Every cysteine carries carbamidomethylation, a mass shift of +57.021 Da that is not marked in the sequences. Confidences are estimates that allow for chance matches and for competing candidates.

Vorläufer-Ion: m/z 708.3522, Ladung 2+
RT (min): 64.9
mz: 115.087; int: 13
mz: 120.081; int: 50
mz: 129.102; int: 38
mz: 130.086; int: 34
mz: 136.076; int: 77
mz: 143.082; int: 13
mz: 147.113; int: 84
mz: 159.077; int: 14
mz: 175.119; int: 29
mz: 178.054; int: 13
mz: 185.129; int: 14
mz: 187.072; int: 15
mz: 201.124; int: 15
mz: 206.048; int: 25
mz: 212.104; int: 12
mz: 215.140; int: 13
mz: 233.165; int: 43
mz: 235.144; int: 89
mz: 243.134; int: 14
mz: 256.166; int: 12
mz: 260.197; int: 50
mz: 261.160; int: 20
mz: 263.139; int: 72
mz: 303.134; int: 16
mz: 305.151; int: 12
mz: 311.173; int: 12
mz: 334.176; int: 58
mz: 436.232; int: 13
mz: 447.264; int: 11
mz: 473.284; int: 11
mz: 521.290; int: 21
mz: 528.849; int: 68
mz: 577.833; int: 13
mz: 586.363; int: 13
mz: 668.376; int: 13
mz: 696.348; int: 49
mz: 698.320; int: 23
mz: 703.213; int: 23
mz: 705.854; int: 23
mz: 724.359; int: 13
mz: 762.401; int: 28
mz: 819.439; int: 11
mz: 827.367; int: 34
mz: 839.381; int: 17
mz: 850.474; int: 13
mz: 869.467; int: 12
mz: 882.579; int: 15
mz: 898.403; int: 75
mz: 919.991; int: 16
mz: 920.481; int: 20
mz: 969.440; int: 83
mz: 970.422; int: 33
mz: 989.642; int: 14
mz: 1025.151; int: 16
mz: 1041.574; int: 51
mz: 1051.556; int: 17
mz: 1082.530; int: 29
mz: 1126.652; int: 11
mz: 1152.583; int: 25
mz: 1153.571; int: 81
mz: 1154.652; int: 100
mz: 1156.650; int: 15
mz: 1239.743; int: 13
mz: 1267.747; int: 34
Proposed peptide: YVALAAEFDNFR
Posterior probability: 99%
Next best: none close
Modifications: none
Calculated mass: 1414.6881 Da
Mass error: +1.2 ppm
Share of listed intensity explained: 38%
Cleavages seen: 8 of 11
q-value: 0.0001
Protein: Protein GrpE (grpE, Q59978)
Taxon: Synechocystis sp.
Ions assigned: y1 (175.12); y3 (436.23); y5 (698.32); y6 (827.37); y7 (898.40); y8 (969.44); y9 (1082.53); y10 (1153.57); b2 (263.14); b3 (334.18); b4 (447.26); a2 (235.14); int ALA (256.17); Imm-F (120.08); Imm-Y (136.08)

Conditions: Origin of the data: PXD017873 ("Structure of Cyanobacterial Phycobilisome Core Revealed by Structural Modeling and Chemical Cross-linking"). Biological source: Synechocystis sp. PCC 6803 substr. GT-S. Conditions of this sample: treatment: BS3 chemical cross-linking. The protease here was trypsin. The spectra were recorded on Q Exactive HF.